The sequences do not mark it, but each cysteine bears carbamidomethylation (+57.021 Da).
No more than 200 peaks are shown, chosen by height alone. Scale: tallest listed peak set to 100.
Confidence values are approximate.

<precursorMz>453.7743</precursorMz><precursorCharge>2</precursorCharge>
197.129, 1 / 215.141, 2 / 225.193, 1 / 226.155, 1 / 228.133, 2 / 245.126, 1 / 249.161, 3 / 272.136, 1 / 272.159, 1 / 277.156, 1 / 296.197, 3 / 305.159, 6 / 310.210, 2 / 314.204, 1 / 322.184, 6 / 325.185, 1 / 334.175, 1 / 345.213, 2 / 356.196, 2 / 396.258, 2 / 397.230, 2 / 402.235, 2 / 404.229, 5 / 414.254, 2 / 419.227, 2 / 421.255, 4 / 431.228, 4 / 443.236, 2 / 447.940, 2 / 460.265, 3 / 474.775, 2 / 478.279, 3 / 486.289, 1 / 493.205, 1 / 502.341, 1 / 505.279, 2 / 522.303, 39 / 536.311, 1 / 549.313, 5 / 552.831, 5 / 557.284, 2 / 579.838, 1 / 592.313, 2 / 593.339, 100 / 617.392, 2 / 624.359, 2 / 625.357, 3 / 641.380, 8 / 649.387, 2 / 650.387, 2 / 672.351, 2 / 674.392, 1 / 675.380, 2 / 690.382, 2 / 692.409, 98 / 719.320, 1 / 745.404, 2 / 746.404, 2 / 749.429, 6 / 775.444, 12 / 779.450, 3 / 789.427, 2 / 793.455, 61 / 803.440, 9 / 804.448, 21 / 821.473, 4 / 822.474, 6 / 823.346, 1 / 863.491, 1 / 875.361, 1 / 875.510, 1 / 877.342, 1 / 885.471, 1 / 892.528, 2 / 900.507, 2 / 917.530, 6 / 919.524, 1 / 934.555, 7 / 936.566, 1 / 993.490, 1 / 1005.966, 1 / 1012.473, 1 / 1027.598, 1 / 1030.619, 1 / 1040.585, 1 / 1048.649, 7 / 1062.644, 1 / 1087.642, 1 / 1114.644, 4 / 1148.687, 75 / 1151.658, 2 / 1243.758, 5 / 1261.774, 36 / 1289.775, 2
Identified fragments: 197.129 -> b2-H2O; 215.141 -> b2; 272.159 -> int. TVA; 296.197 -> b3-H2O; 305.159 -> y2-NH3; 314.204 -> b3; 322.184 -> y2; 397.230 -> y7²⁺; 404.229 -> y3-NH3; 419.227 -> int. ATVF; 421.255 -> y3; 486.289 -> b5; 505.279 -> y4-NH3; 522.303 -> y4; 593.339 -> y5; 674.392 -> y6-H2O; 675.380 -> y6-NH3; 692.409 -> y6; 775.444 -> y7-H2O; 793.455 -> y7
Call: LTVATVFR
Confidence in the match: very strong, 99%
Lower-ranked matches: none close
Mods: none
Chemical formula: C42H71N11O11
Precursor error: +0.7 ppm
Matched intensity: 54%
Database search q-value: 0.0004
Cleavage: one end was not made by the enzyme
Residues the ladder does not order: F7-R8

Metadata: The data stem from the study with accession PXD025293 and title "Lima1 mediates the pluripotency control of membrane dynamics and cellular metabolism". Sample source (organism): Mus musculus. Proteolytic enzyme: trypsin. The instrument was timsTOF Pro. Processing: isotope clusters collapsed and converted to charge 1; other peaks left as measured.